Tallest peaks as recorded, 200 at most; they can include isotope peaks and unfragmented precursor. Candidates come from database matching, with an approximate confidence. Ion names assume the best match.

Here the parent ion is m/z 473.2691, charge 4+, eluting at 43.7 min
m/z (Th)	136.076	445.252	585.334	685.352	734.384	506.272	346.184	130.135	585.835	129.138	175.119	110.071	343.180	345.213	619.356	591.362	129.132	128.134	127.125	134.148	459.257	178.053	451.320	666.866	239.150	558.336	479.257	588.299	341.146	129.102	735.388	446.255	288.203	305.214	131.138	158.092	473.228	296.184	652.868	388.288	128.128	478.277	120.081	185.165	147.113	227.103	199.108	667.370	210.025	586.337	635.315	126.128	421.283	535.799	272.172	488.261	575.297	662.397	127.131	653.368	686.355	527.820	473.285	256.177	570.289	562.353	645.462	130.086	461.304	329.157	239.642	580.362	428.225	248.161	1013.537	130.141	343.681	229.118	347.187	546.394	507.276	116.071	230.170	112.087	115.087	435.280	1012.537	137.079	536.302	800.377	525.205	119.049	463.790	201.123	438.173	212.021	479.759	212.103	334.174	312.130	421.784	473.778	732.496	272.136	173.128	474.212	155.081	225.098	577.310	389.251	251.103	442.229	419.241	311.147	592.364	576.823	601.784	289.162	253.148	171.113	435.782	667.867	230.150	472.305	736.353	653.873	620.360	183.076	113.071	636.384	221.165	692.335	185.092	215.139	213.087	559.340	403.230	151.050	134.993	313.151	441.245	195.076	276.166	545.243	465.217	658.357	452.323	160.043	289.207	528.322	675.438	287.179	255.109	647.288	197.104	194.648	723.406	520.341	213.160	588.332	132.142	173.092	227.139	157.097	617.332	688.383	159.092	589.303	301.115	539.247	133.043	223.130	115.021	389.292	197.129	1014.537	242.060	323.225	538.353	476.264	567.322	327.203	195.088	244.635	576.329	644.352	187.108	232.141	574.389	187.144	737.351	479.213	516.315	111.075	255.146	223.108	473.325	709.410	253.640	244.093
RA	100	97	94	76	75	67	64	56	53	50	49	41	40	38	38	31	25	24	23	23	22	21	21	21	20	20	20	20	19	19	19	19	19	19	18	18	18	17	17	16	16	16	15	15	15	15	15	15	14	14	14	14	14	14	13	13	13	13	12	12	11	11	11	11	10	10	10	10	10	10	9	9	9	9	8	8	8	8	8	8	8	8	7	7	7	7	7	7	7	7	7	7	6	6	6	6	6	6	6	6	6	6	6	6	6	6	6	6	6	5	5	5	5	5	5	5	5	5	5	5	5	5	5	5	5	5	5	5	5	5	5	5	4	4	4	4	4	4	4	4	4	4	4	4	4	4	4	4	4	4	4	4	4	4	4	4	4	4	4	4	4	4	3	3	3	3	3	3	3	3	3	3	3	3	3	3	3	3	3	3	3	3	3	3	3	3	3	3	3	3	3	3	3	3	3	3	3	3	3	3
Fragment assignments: 175.12 -> y1 +R; 289.16 -> y2 +N; 346.18 -> y3 +G; 445.25 -> y4 +V; 223.13 -> y4++; 558.34 -> y5 +L; 213.16 -> b2 +VL; 645.46 -> b3 +K[+304.2071]; 732.50 -> b4 +S; 435.28 -> b5++ +H; 463.79 -> b6++ +G; 527.82 -> b7++ +Q; 585.33 -> b8++ +D; 666.87 -> b9++ +Y; 723.41 -> b10++ +L; 158.09 -> y1-NH3; 272.14 -> y2-NH3; 329.16 -> y3-NH3; 428.23 -> y4-NH3; 576.33 -> b8-H2O++; 576.82 -> b8-NH3++; 658.36 -> b9-NH3++; 185.17 -> a2; 301.12 -> int GQD; 438.17 -> int HGQD; 110.07 -> Imm-H; 112.09 -> Imm-R-NH3; 136.08 -> Imm-Y; 305.21 -> whole tag; 126.13 -> tag reporter; 127.13 -> tag reporter; 127.13 -> tag reporter; 128.13 -> tag reporter; 128.13 -> tag reporter; 129.13 -> tag reporter; 129.14 -> tag reporter; 130.14 -> tag reporter; 130.14 -> tag reporter; 131.14 -> tag reporter; 132.14 -> tag reporter; 134.15 -> tag reporter; 111.08 -> Imm-H iso1; 137.08 -> Imm-Y iso1; 347.19 -> y3 iso1; 435.78 -> b5++ iso1; 446.26 -> y4 iso1; 528.32 -> b7++ iso1; 559.34 -> y5 iso1; 585.84 -> b8++ iso1; 586.34 -> b8++ iso2; 667.37 -> b9++ iso1; 667.87 -> b9++ iso2
Rank 1: VLK[+304.2071]SHGQDYLVGNR (high, 99%)
Calculated mass: 1889.0444 Da; Explained intensity: 43%; Observed mass: 1889.047 Da

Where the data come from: Species in the dataset: Acyrthosiphon pisum and Mus musculus. The sample: material: tissue membrane protein fraction (pooled TMT mix of six tissues); tmt channels: kidney, heart, brain, liver, brown adipose tissue, white adipose tissue (2 replicates each), tissue mixture; extract: SDC-ACE enriched de-palmitoylated peptides; method: TMTpro labelling, high pH RP fractionation, Orbitrap Exploris 480, HCD; fraction: high pH fraction 05. Protein digestion was performed with trypsin. Fragmentation technique: HCD.